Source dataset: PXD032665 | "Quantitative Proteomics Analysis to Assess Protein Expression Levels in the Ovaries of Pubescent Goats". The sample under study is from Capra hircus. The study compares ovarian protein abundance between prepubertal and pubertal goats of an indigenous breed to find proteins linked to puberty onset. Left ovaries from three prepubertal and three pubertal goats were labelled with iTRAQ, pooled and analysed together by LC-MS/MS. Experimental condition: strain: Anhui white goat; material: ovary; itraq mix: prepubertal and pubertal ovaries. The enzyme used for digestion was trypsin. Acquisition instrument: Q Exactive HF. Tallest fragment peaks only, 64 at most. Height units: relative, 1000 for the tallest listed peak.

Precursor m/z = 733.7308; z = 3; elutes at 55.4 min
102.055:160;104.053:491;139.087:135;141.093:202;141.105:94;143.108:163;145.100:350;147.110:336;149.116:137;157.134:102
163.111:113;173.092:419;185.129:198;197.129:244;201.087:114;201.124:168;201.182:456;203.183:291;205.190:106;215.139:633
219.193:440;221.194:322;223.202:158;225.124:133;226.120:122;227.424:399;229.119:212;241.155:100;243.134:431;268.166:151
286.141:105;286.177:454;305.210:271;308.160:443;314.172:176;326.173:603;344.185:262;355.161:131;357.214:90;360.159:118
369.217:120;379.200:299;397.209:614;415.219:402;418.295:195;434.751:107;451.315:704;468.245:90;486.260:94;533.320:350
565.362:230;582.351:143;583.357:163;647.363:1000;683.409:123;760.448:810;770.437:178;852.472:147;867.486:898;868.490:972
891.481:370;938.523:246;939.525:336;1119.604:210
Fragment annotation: 451.315 (y1) | 565.362 (y2) | 852.472 (y5) | 418.295 (b1) | 533.320 (b2) | 647.363 (b3) | 760.448 (b4) | 891.481 (b5) | 1119.604 (b7) | 286.141 (int. LDG) | 360.159 (int. MLD) | 102.055 (imm(E)) | 104.053 (imm(M)) | 305.210 (tag ion)
Possible sequences:
1. (+304.21)-LDNLMLDLDGTENK(+304.21): 99%
Formula: C80[13C]14H159N23[15N]2O32S
Monoisotopic mass: 2198.1714 Da
Share of listed intensity explained: 27%
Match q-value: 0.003
From protein: phosphopyruvate hydratase (ENO2, A0A452F4Z8)
Position in protein: 90-103
Protein's organism: Capra hircus
Measured neutral mass: 2198.171 Da
Residues whose order the peaks leave open: L6-D7, L8-D9, G10-E12